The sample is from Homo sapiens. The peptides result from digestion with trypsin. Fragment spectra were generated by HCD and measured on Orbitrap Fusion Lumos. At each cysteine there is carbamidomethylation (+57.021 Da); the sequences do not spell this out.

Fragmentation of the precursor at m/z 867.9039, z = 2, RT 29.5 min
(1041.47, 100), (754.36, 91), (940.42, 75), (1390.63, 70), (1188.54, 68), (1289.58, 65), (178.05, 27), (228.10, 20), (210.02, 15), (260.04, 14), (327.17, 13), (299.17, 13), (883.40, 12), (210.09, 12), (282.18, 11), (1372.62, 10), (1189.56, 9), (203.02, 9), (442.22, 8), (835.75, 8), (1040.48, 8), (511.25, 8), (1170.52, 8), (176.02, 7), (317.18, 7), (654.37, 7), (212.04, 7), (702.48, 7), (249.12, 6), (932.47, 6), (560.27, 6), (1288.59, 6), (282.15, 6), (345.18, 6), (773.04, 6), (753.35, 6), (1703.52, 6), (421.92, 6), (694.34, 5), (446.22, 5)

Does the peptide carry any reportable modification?
Yes, as follows: a heavy SILAC label on R16.

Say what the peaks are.
228.10 -> b3-H2O; 249.12 -> int. TF; 282.18 -> y2; 317.18 -> a4; 327.17 -> b4-H2O; 345.18 -> b4; 442.22 -> y3; 446.22 -> b5; 694.34 -> b7; 754.36 -> y6; 883.40 -> y7; 940.42 -> y8; 1041.47 -> y9; 1170.52 -> y10-H2O; 1188.54 -> y10; 1289.58 -> y11; 1372.62 -> y12-H2O; 1390.63 -> y12

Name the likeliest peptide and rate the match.
ASSVTTFTGEPNTCPR[+10.0083] - near certain

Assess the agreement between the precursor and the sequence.
Against the calculated m/z of 867.9032, the error is +0.8 ppm.

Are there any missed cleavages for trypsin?
Count: 0.

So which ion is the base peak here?
The peak at m/z 1041.47 is assigned to y9, which represents the last 9 residues (TGEPNTCPR), charge 1+.

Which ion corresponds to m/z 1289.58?
m/z 1289.58 corresponds to y11, i.e. the last 11 residues (TFTGEPNTCPR), charge 1+.